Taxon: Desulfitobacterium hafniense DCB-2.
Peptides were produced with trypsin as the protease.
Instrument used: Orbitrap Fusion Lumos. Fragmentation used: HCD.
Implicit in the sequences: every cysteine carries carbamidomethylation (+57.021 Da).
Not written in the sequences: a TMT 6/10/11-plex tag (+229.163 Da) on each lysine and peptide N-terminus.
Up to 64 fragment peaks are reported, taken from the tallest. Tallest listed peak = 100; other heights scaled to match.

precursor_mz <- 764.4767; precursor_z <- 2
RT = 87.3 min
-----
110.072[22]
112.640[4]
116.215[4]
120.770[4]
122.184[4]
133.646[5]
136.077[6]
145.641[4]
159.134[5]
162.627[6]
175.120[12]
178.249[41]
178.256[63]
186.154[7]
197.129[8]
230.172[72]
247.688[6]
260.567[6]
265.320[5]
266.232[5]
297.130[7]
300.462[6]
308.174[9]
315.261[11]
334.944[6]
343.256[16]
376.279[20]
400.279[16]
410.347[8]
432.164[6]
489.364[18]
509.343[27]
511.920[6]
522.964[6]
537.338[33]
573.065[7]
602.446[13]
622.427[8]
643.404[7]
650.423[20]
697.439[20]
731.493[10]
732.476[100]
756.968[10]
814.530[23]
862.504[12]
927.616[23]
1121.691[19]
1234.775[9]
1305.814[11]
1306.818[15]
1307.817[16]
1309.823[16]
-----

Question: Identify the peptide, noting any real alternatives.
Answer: IGHLM(ox)EILK
Assignment confidence: near certain
Other possibilities: -

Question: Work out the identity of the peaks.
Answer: 376.279 is y1 | 489.364 is y2 | 602.446 is y3 | 731.493 is y4 | 343.256 is b1 | 400.279 is b2 | 537.338 is b3 | 650.423 is b4 | 814.530 is y5-CH4SO | 927.616 is y6-CH4SO | 1121.691 is y8-CH4SO | 862.504 is b6-CH4SO | 315.261 is a1 | 509.343 is a3 | 622.427 is a4 | 732.476 is p-CH4SO^2 | 308.174 is internal GHL | 110.072 is immonium H | 230.172 is cleaved tag

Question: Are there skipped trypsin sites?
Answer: Count: 0.

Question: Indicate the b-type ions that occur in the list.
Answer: b1, b2, b3 and b4.